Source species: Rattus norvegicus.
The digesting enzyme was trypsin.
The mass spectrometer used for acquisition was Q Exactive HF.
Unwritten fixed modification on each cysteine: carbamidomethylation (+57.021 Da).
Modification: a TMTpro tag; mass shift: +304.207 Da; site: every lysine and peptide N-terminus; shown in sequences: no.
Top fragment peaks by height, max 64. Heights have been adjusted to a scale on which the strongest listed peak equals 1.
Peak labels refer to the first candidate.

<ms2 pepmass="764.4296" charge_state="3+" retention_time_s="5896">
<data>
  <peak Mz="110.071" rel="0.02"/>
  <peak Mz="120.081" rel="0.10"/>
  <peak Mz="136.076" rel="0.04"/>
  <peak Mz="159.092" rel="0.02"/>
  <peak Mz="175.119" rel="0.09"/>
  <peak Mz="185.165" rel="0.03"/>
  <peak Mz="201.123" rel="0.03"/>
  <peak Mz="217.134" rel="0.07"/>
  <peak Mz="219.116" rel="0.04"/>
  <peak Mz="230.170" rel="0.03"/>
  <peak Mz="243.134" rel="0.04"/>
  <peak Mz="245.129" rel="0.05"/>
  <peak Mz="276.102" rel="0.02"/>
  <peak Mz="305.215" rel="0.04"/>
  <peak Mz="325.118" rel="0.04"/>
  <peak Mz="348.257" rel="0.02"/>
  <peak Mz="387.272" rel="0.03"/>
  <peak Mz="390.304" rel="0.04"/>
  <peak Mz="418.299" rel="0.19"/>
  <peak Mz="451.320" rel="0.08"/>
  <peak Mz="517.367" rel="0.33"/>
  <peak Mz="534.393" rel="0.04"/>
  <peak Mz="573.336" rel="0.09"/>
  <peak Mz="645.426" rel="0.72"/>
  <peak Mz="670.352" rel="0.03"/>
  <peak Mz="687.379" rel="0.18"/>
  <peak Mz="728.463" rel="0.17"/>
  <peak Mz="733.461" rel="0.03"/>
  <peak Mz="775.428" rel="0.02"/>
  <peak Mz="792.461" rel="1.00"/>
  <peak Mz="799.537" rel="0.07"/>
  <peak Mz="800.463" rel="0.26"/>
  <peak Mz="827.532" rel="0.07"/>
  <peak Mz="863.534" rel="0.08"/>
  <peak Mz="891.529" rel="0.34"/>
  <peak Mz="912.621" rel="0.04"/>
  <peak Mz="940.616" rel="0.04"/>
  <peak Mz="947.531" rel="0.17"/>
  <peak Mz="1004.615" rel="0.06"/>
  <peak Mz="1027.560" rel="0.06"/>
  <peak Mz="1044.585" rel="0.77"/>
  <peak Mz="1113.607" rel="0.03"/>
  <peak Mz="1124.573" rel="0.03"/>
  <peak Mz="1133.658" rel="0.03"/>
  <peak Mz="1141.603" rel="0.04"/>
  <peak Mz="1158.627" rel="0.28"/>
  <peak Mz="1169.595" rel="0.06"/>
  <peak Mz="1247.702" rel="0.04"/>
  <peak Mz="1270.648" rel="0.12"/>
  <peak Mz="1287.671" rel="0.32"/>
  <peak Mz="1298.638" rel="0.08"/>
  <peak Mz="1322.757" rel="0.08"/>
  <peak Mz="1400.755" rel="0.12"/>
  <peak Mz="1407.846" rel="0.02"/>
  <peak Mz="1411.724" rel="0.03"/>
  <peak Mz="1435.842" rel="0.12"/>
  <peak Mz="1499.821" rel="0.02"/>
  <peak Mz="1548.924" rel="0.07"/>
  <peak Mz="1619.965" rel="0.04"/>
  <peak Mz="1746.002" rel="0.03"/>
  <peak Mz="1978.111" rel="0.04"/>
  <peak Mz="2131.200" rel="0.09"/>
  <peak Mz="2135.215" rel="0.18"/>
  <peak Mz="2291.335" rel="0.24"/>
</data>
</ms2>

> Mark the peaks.
| m/z | ion |
|---|---|
| 175.119 | y1 |
| 387.272 | y3 |
| 573.336 | y5 |
| 687.379 | y6 |
| 800.463 | y7 |
| 947.531 | y8 |
| 1044.585 | y9 |
| 1158.627 | y10 |
| 1287.671 | y11 |
| 1400.755 | y12 |
| 1499.821 | y13 |
| 418.299 | b1 |
| 517.367 | b2 |
| 645.426 | b3 |
| 792.461 | b4 |
| 891.529 | b5 |
| 1004.615 | b6 |
| 1133.658 | b7 |
| 1247.702 | b8 |
| 670.352 | y6-17 |
| 1027.560 | y9-17 |
| 1141.603 | y10-17 |
| 1270.648 | y11-17 |
| 728.463 | b4-64 |
| 775.428 | b4-17 |
| 827.532 | b5-64 |
| 940.616 | b6-64 |
| 390.304 | a1 |
| 863.534 | a5 |
| 217.134 | internal PF-28 |
| 243.134 | internal IE |
| 245.129 | internal PF |
| 276.102 | internal QM[+15.9949] |
| 120.081 | immonium F |
| 305.215 | intact tag |

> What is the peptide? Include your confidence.
- LVQM[+15.9949]VIENPFLNGEVIR (prob. 99%)

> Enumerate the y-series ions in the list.
y1, y3, y5, y6, y7, y8, y9, y10, y11, y12 and y13.

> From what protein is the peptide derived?
3-hydroxyacyl-CoA dehydrogenase type-2 (Hsd17b10, O70351), residues 236 to 252.

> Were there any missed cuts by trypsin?
Count: 0.

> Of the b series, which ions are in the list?
b1, b2, b3, b4, b5, b6, b7 and b8.